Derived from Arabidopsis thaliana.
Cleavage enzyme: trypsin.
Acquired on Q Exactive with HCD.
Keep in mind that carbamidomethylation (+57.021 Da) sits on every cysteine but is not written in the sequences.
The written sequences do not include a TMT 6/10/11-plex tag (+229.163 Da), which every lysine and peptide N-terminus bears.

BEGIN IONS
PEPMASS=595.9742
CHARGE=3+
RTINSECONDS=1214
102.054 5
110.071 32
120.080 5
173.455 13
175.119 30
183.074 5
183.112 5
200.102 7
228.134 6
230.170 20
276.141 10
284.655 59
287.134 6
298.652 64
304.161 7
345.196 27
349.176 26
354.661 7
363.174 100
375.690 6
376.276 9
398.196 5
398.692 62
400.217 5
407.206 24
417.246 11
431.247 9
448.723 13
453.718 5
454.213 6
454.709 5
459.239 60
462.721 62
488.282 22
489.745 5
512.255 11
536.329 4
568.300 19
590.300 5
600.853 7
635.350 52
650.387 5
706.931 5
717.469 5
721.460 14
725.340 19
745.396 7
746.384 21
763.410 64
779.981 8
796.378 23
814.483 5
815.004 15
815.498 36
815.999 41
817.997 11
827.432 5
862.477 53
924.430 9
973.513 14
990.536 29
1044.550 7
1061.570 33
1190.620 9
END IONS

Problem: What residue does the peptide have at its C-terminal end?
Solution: Arginine (R).

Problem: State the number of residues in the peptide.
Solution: A total of 13 residues.

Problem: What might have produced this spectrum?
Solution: DNHEAQVQFALER
Match confidence: very high
Other contenders: none in contention

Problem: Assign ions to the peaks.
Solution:
b4²⁺ 363.17
y6 763.41
b3²⁺ 298.65
b5²⁺ 398.69
b6²⁺ 462.72
b2 459.24
y7 862.48
y5 635.35
y9 1061.57
imm H 110.07
y1 175.12
y8 990.54
b1 345.20
b5 796.38
y4 488.28
y6-NH3 746.38
intact tag 230.17
a3 568.30
b4 725.34
y8-NH3 973.51
b7²⁺ 512.26
y3 417.25
b6 924.43
a2 431.25
y10 1190.62
y9-NH3 1044.55
b4-NH3²⁺ 354.66
y6-H2O 745.40
int. AQ 200.10
y2 304.16
int. QV 228.13
b6-NH3²⁺ 454.21
y2-NH3 287.13
y3-NH3 400.22
precursor-NH3³⁺ 590.30
b6-H2O²⁺ 453.72
imm F 120.08
imm E 102.05